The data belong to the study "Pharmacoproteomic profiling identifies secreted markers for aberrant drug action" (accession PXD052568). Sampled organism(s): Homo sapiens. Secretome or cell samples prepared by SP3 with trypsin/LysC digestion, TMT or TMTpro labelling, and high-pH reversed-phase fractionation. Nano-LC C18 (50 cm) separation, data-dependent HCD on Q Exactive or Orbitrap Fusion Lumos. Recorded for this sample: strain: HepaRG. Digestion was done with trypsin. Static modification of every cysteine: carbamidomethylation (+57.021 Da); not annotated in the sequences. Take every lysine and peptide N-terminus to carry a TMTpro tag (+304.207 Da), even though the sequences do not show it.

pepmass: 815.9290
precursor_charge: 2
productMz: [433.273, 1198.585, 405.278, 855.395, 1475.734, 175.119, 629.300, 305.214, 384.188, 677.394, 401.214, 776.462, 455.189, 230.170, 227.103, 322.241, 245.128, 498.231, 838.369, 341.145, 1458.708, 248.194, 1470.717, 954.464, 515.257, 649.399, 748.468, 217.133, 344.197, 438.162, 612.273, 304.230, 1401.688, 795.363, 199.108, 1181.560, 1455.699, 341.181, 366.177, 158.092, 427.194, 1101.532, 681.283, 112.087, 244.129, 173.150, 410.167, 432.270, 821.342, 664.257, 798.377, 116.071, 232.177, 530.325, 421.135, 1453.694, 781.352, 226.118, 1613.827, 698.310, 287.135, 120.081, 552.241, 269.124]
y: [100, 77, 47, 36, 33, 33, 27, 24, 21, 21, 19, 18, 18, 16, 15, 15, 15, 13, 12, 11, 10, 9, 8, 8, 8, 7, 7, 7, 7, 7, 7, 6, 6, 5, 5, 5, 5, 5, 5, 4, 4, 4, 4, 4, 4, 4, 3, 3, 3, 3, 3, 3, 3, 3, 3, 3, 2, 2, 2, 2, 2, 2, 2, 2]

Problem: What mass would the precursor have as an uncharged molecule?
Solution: The expression (m/z − 1.00728) × 2 evaluates to 1629.843 Da.

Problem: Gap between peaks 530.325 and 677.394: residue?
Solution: It works out to 147.069, which fits phenylalanine (F) (residue mass 147.068).

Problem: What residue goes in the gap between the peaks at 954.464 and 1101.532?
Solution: The gap equals 147.068 and corresponds to phenylalanine (F), which has a residue mass of 147.068.

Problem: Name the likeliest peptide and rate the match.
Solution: QPFVPENNPER
Chance of being right: 0.99

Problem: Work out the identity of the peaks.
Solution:
mz,ion
175.119,y1+
401.214,y3+
515.257,y4+
629.300,y5+
855.395,y7+
954.464,y8+
1101.532,y9+
1198.585,y10+
433.273,b1+
530.325,b2+
677.394,b3+
776.462,b4+
158.092,y1-NH3+
287.135,y2-NH3+
384.188,y3-NH3+
498.231,y4-NH3+
612.273,y5-NH3+
838.369,y7-NH3+
1181.560,y10-NH3+
405.278,a1+
649.399,a3+
748.468,a4+
199.108,internal-PE-CO
217.133,internal-PF-CO
227.103,internal-PE
245.128,internal-PF
341.145,internal-PEN
344.197,internal-PFV
455.189,internal-PENN
552.241,internal-PENNP
681.283,internal-PENNPE
112.087,imm R-NH3
120.081,imm F
305.214,cleaved tag

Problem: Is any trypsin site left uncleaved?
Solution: None present.

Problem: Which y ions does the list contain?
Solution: y1, y3, y4, y5, y7, y8, y9 and y10.

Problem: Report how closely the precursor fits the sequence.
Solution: From the calculated m/z, 815.9291, an error of -0.1 ppm follows.